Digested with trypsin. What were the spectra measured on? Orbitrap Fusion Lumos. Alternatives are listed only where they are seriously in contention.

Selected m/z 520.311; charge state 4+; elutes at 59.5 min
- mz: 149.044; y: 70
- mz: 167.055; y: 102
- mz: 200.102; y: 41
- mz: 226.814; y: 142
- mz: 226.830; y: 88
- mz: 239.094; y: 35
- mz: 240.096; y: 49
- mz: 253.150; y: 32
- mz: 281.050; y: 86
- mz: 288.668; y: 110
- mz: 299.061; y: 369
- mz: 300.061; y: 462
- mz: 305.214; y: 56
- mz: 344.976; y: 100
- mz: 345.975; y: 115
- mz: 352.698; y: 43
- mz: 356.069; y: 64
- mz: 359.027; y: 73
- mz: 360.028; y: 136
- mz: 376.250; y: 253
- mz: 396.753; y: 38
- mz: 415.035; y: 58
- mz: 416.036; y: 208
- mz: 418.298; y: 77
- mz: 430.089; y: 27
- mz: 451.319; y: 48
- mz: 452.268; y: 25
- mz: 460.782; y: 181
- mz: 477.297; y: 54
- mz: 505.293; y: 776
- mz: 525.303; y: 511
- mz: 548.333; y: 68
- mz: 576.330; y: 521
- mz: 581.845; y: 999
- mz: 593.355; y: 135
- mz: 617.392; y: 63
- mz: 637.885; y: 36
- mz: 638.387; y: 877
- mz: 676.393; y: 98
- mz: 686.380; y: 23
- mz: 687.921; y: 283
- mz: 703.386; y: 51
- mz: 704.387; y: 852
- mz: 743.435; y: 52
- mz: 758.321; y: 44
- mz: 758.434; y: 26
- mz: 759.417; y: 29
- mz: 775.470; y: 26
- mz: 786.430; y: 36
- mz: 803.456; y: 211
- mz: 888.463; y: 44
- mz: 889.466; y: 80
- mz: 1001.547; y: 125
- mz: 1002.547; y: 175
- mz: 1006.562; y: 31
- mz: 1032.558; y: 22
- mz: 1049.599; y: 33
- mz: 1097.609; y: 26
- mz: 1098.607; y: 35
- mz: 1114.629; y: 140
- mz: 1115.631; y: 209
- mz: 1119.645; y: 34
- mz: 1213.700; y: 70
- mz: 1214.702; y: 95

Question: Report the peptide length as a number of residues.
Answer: 13 residues in total.

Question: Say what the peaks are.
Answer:
mz,ion
396.753,y4++
460.782,y5++ +Q
1049.599,y6 +E
525.303,y6++
581.845,y7++ +I
638.387,y8++ +I
687.921,y9++ +V
376.250,b1 +(+304.21)-A
505.293,b2 +E
576.330,b3 +A
704.387,b4 +Q
803.456,b5 +V
775.470,y4-NH3
452.268,y5-NH3++
743.435,y10-NH3++
686.380,b4-H2O
786.430,b5-NH3
477.297,a2
548.333,a3
676.393,a4
200.102,int. AQ
305.214,intact tag

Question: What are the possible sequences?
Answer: (+304.21)-AEAQVIIEQANK(+304.21)R (99%)

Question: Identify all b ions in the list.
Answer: b1, b2, b3, b4 and b5.

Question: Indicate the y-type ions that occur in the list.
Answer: y4, y5, y6, y7, y8 and y9.